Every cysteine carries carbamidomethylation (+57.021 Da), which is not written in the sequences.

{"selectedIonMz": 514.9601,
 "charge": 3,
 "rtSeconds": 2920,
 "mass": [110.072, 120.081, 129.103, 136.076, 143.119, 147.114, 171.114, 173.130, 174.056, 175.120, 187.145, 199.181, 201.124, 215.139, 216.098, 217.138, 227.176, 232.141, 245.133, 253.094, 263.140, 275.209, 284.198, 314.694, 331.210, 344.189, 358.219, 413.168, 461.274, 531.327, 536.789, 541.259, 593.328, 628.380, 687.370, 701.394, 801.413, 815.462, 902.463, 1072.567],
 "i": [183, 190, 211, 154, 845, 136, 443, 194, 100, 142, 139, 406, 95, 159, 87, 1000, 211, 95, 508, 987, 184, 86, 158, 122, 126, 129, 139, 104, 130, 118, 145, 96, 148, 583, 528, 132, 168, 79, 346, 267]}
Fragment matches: 129.103: y1-H2O+ | 147.114: y1+ | 217.138: a2+ | 245.133: b2+ | 275.209: y2+ | 284.198: internal-ILG | 344.189: y6++ | 358.219: b3+ | 413.168: internal-PEGE | 461.274: y4+ | 536.789: y10++ | 593.328: y11++ | 687.370: y6+ | 801.413: y7+ | 902.463: y8+ | 1072.567: y10+
Proposed peptides: {"MLILGITNPEGEKK": 0.99}
Monoisotopic mass: 1541.8487 Da | Mass error: +6.3 ppm | Cleavages seen: 9 of 13 | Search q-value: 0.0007 | Measured neutral mass: 1541.858 Da | Termini: one end was not made by the enzyme | Residues the ladder does not order: M1-L2, G5-I6, P9-E10, G11-E12

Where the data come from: Taxon: Homo sapiens. Proteolysis was carried out with trypsin. Spectra were acquired by HCD fragmentation; the instrument was Q Exactive.